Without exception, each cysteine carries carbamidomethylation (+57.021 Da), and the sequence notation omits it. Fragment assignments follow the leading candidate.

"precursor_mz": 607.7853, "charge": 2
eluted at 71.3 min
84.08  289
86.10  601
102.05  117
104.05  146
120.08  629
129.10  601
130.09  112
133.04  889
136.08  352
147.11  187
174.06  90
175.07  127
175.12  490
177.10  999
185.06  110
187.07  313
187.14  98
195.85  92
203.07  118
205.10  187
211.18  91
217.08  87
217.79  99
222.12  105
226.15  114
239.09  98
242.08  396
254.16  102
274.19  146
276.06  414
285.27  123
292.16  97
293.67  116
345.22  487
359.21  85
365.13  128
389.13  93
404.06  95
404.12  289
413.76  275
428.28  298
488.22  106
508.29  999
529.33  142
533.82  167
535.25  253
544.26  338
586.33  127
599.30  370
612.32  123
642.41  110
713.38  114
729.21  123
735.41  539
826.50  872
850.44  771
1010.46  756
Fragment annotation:
175.12  y1+ +R
274.19  y2+ +V
345.22  y3+ +A
508.29  y4+ +Y
735.41  y6+ +QV
850.44  y7+ +D
1010.46  y8+ +C
205.10  b2+ +GF
365.13  b3+ +C
177.10  a2+
276.06  int CD
404.12  int CDQ
120.08  imm F
133.04  imm C(cam)
136.08  imm Y
Candidate sequences:
1. GFCDQVYAVR (prob. 99%)
Modifications: only the fixed ones
Monoisotopic mass: 1213.5550 Da
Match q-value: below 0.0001
Organism: Bacillus atrophaeus
Stretches of unproven order: G1-F2, Q5-V6
Probably co-isolated: DSGEPSLTPLAK/2 at m/z 607.82, with y1+ 147.11, b2+ 203.07, b4+ 389.13, y4+ 428.28, y5+ 529.33, y8+ 826.50

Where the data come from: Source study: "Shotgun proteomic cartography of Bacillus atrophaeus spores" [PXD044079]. organism=Bacillus atrophaeus ATCC 9372. Proteins were cut into peptides with trypsin. The mass spectrometer was Q Exactive HF.